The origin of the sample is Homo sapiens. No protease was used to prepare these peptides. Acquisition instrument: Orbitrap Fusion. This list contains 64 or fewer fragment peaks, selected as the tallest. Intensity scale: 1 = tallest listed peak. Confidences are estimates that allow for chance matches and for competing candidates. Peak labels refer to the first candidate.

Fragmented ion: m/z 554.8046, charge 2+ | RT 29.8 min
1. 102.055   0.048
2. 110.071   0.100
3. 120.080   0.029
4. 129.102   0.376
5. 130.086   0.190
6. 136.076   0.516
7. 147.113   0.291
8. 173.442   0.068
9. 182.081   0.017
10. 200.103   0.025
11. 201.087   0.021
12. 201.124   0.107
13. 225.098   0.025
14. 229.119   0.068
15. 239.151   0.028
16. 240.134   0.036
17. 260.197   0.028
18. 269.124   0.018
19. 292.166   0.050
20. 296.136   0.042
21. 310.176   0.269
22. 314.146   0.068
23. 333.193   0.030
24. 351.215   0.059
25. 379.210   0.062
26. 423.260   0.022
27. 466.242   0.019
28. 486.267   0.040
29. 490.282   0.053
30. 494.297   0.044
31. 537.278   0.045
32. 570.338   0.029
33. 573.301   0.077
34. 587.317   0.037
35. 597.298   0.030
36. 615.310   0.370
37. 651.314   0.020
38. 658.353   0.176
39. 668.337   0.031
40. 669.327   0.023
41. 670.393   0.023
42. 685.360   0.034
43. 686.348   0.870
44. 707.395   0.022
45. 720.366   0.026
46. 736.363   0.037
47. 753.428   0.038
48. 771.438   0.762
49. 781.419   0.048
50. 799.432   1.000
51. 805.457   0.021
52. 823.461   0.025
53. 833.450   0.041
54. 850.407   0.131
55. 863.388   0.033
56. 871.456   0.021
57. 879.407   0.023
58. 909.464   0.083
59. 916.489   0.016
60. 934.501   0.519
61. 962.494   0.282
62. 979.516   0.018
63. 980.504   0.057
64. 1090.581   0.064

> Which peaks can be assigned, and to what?
147.113 -> y1 +K | 310.176 -> y2 +Y | 423.260 -> y3 +L | 494.297 -> y4 +A | 823.461 -> y7 +TVE | 490.282 -> y8^2+ +R | 486.267 -> b4 | 615.310 -> b5 +E | 686.348 -> b6 +A | 799.432 -> b7 +L | 962.494 -> b8 +Y | 129.102 -> y1-H2O | 130.086 -> y1-NH3 | 292.166 -> y2-H2O | 269.124 -> b2-NH3 | 597.298 -> b5-H2O | 668.337 -> b6-H2O | 669.327 -> b6-NH3 | 781.419 -> b7-H2O | 102.055 -> a1 | 587.317 -> a5 | 658.353 -> a6 | 771.438 -> a7 | 934.501 -> a8 | 201.087 -> internal EA | 201.124 -> internal TV | 229.119 -> internal VE | 136.076 -> imm. Y

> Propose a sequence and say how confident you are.
ERTVEALYK
Reliability: 0.99

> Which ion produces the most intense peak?
The peak at m/z 799.432 belongs to b7, i.e. the first 7 residues (ERTVEAL), charge 1+.

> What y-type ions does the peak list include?
y1, y2, y3, y4, y7 and y8.

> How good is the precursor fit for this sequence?
Calculation gives m/z 554.8035, hence an error of +2.0 ppm.